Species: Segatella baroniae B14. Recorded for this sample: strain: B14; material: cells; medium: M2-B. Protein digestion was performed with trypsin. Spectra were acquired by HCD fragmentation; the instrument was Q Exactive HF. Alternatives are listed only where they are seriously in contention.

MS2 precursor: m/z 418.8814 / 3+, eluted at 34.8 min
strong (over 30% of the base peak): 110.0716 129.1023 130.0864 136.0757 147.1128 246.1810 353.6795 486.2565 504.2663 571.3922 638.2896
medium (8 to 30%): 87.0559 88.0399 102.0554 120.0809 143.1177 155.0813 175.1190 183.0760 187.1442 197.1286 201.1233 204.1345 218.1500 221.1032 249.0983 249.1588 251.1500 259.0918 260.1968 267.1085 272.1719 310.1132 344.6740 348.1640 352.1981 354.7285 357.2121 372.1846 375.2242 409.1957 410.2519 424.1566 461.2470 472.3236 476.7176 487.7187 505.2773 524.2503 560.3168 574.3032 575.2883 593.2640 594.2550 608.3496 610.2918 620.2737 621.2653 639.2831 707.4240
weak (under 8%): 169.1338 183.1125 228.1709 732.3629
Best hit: TIHGDNIEEVK
Estimated confidence: 99%
Elemental formula: C53H87N15O20; Intensity explained: 53%; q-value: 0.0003; Protein: Transketolase (PBR_1420, D8DVY3); Position in protein: 205-215; Taxon: Segatella baroniae
Assigned peaks: 87.06 [Imm-N], 88.04 [Imm-D], 102.06 [Imm-E], 110.07 [Imm-H], 129.10 [y1-H2O], 130.09 [y1-NH3], 147.11 [y1], 187.14 [a2], 197.13 [b2-H2O], 228.17 [y2-H2O], 246.18 [y2], 310.11 [internal HGD], 352.20 [b3], 357.21 [y3-H2O], 375.22 [y3], 424.16 [internal HGDN], 486.26 [y4-H2O], 504.27 [y4], 524.25 [b5], 610.29 [a6], 620.27 [b6-H2O], 621.27 [b6-NH3], 638.29 [b6]